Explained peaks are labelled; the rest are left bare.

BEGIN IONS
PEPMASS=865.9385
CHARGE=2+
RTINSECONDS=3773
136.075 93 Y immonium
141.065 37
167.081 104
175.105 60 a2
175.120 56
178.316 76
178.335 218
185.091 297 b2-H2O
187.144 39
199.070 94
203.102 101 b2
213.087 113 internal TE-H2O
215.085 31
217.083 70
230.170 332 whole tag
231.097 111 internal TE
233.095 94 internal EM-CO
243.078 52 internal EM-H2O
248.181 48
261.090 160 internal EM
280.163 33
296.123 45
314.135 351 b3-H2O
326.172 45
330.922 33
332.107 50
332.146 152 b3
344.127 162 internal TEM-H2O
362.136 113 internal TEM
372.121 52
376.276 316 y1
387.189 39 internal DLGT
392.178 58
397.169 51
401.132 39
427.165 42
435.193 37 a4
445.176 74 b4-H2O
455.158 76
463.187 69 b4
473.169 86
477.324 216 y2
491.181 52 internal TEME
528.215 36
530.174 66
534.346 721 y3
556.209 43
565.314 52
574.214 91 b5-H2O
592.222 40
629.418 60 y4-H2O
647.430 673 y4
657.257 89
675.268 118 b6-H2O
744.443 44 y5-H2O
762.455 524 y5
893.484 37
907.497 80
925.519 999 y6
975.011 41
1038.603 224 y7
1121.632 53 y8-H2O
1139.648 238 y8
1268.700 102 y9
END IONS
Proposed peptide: TTEMETIYDLGTK(tmt) (prob. 99%)
Mass error: -1.3 ppm
Intensity explained: 79%
Bonds covered: 11 of 12
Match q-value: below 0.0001
Species: Homo sapiens
Order not shown by the fragments: none

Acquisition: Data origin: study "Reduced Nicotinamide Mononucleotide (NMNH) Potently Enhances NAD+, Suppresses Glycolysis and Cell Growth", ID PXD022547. Sample origin: Homo sapiens. Sample conditions: material: cultured cells. Digest: trypsin. Run on Orbitrap Fusion Lumos, fragmented with HCD.